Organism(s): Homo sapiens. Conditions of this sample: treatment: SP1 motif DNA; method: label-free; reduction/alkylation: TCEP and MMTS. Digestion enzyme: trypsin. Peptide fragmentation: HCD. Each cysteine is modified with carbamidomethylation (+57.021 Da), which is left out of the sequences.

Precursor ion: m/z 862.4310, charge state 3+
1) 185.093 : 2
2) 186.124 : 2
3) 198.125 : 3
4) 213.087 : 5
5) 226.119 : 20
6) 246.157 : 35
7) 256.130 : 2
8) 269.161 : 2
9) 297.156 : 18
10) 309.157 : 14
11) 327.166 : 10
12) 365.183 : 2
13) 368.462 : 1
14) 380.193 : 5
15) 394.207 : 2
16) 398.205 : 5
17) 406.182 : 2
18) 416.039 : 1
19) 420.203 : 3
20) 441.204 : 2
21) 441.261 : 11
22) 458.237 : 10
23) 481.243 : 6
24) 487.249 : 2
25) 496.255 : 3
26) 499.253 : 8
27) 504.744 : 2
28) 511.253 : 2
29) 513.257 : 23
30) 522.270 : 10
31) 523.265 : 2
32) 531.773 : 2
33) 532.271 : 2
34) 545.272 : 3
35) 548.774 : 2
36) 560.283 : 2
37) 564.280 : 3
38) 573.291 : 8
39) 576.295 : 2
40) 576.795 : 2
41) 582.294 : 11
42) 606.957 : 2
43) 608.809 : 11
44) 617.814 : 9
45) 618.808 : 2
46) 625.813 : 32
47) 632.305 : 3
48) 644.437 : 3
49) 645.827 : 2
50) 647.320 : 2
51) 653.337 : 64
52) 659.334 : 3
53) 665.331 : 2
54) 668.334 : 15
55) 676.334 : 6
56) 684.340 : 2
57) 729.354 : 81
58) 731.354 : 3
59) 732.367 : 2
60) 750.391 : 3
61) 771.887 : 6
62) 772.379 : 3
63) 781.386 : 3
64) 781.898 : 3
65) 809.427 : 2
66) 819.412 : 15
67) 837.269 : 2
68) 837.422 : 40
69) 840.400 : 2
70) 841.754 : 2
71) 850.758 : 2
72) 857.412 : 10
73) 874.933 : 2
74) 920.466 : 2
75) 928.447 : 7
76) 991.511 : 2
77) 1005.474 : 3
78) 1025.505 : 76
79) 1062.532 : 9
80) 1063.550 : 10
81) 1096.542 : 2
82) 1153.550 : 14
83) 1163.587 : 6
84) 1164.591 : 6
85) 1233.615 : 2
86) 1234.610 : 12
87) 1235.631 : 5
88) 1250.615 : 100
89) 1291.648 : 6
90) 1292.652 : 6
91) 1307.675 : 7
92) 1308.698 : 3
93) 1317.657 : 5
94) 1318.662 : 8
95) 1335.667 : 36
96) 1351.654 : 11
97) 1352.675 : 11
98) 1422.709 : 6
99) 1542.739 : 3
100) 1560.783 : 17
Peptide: VRGGAPDPSPGATATPGAPAQPSSPDAR
Confidence in the match: 0.99
Lower-ranked matches: none in contention
Modified residues: none
Calculated monoisotopic mass: 2584.2630 Da
Precursor mass error: +3.2 ppm
Share of listed intensity explained: 88%
Backbone bonds with an ion: 19 of 27
Taxon: Homo sapiens
Residues whose order the peaks leave open: V1-A5, P6-D7, P10-G11, P25-D26, A27-R28
Peaks accounted for: y2 = 246.157, y4 = 458.237, y5 = 545.272, y6 = 632.305, y7 = 729.354, y7++ = 365.183, y8 = 857.412, y9 = 928.447, y10 = 1025.505, y10++ = 513.257, y11 = 1096.542, y11++ = 548.774, y12 = 1153.550, y13 = 1250.615, y13++ = 625.813, y14 = 1351.654, y14++ = 676.334, y15 = 1422.709, y19++ = 874.933, b5 = 441.261, b7 = 653.337, b8 = 750.391, b9 = 837.422, b11 = 991.511, b11++ = 496.255, b12 = 1062.532, b12++ = 531.773, b13 = 1163.587, b13++ = 582.294, b14 = 1234.610, b14++ = 617.814, b15 = 1335.667, b15++ = 668.334, b18 = 1560.783, y4-NH3 = 441.204, y8-NH3 = 840.400, y8-H2O++ = 420.203, y10-NH3++ = 504.744, b9-H2O = 819.412, b11-H2O++ = 487.249, b12-NH3++ = 523.265, b13-H2O++ = 573.291, b14-H2O++ = 608.809, b15-H2O = 1317.657, b15-NH3 = 1318.662, b15-H2O++ = 659.334, b18-H2O++ = 771.887, b18-NH3++ = 772.379, b21-NH3++ = 920.466, a9 = 809.427, a15 = 1307.675, internal PS = 185.093, internal QP-CO = 198.125, internal PD = 213.087, internal QP = 226.119, internal TPG = 256.130, internal PAQ = 297.156, internal PGAT = 327.166, internal PAQP = 394.207, internal PGATA = 398.205, internal PAQPS = 481.243, internal PGATAT = 499.253, internal PSPGAT = 511.253, internal PGAPAQ = 522.270, b12++ iso1 = 532.271, b13 iso1 = 1164.591